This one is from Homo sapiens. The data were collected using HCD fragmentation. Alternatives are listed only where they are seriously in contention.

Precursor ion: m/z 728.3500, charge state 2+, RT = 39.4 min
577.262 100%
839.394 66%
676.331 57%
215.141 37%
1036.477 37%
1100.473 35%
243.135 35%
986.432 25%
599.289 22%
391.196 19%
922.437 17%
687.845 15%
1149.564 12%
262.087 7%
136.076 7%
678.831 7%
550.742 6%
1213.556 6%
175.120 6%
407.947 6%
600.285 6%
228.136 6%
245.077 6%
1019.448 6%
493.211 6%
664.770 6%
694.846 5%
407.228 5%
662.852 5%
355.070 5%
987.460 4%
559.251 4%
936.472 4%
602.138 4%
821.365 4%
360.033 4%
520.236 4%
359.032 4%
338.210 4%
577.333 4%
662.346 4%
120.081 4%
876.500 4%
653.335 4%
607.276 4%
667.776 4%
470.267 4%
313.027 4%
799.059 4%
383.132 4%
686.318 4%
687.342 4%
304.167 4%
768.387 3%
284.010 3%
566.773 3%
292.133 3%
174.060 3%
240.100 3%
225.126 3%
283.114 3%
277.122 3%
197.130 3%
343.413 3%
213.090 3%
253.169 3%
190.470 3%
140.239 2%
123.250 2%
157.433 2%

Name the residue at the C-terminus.
Arginine, symbol R.

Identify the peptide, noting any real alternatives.
ELLNM[Oxidation]YVGESER
Assignment confidence: 99%
Competing matches: none

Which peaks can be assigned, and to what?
{"y1": 175.12, "y2": 304.17, "y3": 391.20, "y4": 520.24, "y5": 577.26, "y6": 676.33, "y7": 839.39, "y8": 986.43, "y9": 1100.47, "y9++": 550.74, "y10": 1213.56, "y10++": 607.28, "b2": 243.14, "b4": 470.27, "y5-H2O": 559.25, "y8-CH4SO": 922.44, "y9-CH4SO": 1036.48, "y10-CH4SO": 1149.56, "b2-H2O": 225.13, "b3-H2O": 338.21, "b5-H2O": 599.29, "a2": 215.14, "internal LN": 228.14, "internal NM[Oxidation]": 262.09, "immonium Y": 136.08}

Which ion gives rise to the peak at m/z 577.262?
At m/z 577.262: y5, corresponding to the last 5 residues (GESER), charge 1+.

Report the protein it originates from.
Nuclear valosin-containing protein-like (NVL, O15381), residues 650 to 661.